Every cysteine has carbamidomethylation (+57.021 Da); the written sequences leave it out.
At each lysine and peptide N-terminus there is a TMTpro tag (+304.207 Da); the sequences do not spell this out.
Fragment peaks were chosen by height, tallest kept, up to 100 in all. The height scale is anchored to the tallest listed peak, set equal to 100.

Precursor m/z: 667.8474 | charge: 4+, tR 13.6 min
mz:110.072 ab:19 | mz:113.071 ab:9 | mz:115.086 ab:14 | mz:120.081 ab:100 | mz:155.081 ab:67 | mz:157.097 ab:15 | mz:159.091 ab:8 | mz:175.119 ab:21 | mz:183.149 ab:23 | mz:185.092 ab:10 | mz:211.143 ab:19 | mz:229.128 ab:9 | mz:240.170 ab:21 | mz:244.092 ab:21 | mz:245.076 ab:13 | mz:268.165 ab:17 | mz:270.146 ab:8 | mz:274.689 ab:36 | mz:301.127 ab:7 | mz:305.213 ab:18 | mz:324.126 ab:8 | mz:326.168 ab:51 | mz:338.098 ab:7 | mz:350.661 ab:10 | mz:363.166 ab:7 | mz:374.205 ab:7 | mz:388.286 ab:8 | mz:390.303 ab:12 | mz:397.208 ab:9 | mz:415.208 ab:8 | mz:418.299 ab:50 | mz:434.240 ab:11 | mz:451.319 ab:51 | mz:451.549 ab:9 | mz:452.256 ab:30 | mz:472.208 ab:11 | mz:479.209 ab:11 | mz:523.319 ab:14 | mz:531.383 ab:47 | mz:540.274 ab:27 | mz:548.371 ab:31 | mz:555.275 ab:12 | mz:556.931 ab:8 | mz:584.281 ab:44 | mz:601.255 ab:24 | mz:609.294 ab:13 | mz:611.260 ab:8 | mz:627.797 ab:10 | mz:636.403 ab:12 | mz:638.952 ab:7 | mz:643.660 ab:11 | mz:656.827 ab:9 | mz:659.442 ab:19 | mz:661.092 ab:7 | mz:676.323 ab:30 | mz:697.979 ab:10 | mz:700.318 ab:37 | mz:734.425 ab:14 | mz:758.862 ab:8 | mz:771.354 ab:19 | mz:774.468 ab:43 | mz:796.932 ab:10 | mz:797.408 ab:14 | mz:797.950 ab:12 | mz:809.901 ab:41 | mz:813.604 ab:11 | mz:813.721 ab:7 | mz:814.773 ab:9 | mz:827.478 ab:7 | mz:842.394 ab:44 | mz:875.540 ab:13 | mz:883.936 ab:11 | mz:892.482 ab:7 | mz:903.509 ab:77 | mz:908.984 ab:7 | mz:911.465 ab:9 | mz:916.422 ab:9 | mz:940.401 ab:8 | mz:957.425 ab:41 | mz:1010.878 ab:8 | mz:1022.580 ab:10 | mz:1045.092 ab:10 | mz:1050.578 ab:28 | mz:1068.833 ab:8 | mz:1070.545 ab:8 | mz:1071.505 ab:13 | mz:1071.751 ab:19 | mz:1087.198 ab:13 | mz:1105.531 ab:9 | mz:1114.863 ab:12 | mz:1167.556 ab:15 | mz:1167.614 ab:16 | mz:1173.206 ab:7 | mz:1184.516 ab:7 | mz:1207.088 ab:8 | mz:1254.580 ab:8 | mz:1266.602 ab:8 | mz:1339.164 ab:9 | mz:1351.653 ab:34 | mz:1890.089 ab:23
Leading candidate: LLQDEFPGIPSPLDAAVECHR, high, 99%
Modified residues: only the fixed ones
Chemical formula: C112[13C]7H187N29[15N]2O36S
Calculated mass: 2667.3651 Da
Intensity explained: 61%
Backbone bonds with an ion: 16 of 20
Species: Homo sapiens
Neutral mass: 2667.360 Da
Order taken from the database: P7-I9, P12-L13, C19-H20
Matched peaks: 175.12 [y1] | 472.21 [y3] | 601.26 [y4] | 301.13 [y4++] | 700.32 [y5] | 350.66 [y5++] | 771.35 [y6] | 842.39 [y7] | 957.43 [y8] | 479.21 [y8++] | 1167.56 [y10] | 584.28 [y10++] | 1254.58 [y11] | 627.80 [y11++] | 1351.65 [y12] | 676.32 [y12++] | 809.90 [y15++] | 540.27 [y15+++] | 418.30 [b1] | 531.38 [b2] | 659.44 [b3] | 774.47 [b4] | 903.51 [b5] | 1050.58 [b6] | 940.40 [y8-NH3] | 390.30 [a1] | 1022.58 [a6] | 155.08 [internal-PG] | 157.10 [internal-PS-CO] | 183.15 [internal-IP-CO] | 185.09 [internal-PS] | 211.14 [internal-IP] | 244.09 [internal-QD] | 245.08 [internal-DE] | 268.17 [internal-PGI] | 326.17 [internal-PLD] | 397.21 [internal-PLDA] | 110.07 [imm. H] | 120.08 [imm. F] | 305.21 [intact tag]

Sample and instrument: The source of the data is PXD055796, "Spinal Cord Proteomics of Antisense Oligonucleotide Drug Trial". Sampled organism(s): Homo sapiens. Urea lysis, LysC/trypsin digestion, HLB desalting, TMT labelling with a pooled internal standard per batch, high-pH reversed-phase offline fractionation, nano C18 180-min gradient, data-dependent HCD MS/MS on Orbitrap Astral. Recorded for this sample: run type: fraction series; material: spinal cord tissue; extract: high-pH reversed-phase peptide fraction; fraction: 86. Digest: trypsin. Peptides were fragmented with HCD and the spectra were recorded on Orbitrap Astral.